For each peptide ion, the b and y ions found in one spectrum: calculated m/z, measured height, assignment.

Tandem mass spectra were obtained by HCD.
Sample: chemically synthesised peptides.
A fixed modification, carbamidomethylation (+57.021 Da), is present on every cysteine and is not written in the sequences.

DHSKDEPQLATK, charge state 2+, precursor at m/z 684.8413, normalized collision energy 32
147.113 246 y1
248.160 393 y2
253.093 999 b2
319.198 213 y3
340.125 213 b3
525.746 115 b9 2+
558.798 98 y10 2+
561.265 115 b10 2+
583.247 82 b5
611.789 82 b11 2+
627.328 377 y11 2+
657.393 246 y6
712.290 115 b6
786.436 147 y7
901.463 262 y8
1029.557 246 y9
1116.589 491 y10
1121.522 131 b10

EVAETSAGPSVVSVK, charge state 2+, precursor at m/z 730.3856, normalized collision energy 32
147.113 180 y1
229.118 589 b2
246.181 80 y2
300.155 320 b3
333.213 480 y3
358.221 50 y7 2+
386.732 20 y8 2+
429.198 150 b4
432.282 400 y4
516.290 20 y11 2+
530.246 50 b5
531.350 80 y5
617.278 20 b6
618.382 30 y6
688.315 10 b7
715.435 430 y7
745.336 10 b8
772.456 999 y8
843.493 509 y9
930.525 659 y10
1031.573 649 y11
1160.616 210 y12
1231.653 320 y13

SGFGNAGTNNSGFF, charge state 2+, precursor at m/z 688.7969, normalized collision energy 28
166.086 999 y1
292.129 90 b3
313.155 380 y2
463.194 70 b5
534.231 90 b6
920.386 60 b10
1007.418 60 b11
1064.439 180 b12

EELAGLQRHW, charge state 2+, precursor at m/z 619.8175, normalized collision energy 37
205.097 70 y1
259.092 889 b2
342.156 220 y2
370.204 40 y5 2+
372.177 130 b3
398.714 120 y6 2+
434.233 150 y7 2+
490.775 90 y8 2+
498.257 140 y3
500.235 20 b5
517.773 20 b9 2+
555.296 30 y9 2+
626.316 320 y4
739.400 160 y5
796.421 999 y6
867.458 959 y7
897.479 70 b8
980.542 340 y8
1034.538 40 b9
1109.585 30 y9

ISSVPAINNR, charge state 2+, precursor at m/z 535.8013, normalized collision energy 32
175.119 20 y1
201.123 90 b2
288.155 50 b3
342.693 240 y6 2+
403.205 20 y3
516.289 40 y4
587.326 50 y5
684.379 999 y6
783.447 30 y7
870.479 110 y8
957.511 70 y9

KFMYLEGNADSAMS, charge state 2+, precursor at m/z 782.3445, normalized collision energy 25
106.050 40 y1
237.090 799 y2
276.171 90 b2
407.211 160 b3
527.755 140 b9 2+
570.274 250 b4
585.268 160 b10 2+
628.784 609 b11 2+
664.303 230 b12 2+
683.359 360 b5
752.288 80 y8
812.401 380 b6
983.466 120 b8
1054.503 210 b9
1169.530 220 b10
1256.562 150 b11
1327.599 999 b12

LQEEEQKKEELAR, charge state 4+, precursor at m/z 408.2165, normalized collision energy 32
175.119 395 y1
242.150 136 b2
246.156 493 y2
359.240 555 y3
371.193 37 b3
373.214 247 y6 2+
377.544 25 y9 3+
420.558 37 y10 3+
437.261 333 y7 2+
443.219 25 b7 2+
463.572 25 y11 3+
488.283 703 y4
506.258 25 y12 3+
565.812 185 y9 2+
617.325 999 y5
630.333 271 y10 2+
694.854 86 y11 2+
745.420 579 y6
873.515 136 y7
1001.574 37 y8

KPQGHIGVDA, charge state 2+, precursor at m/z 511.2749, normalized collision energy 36
205.082 460 y2
226.155 90 b2
274.651 170 b5 2+
304.150 30 y3
331.193 160 b6 2+
354.214 40 b3
359.703 759 b7 2+
361.172 20 y4
409.238 90 b8 2+
411.235 70 b4
447.227 60 y9 2+
466.751 220 b9 2+
474.256 50 y5
548.294 999 b5
611.315 40 y6
661.378 280 b6
668.336 80 y7
718.399 280 b7
796.395 40 y8
817.468 70 b8
893.448 220 y9
932.495 20 b9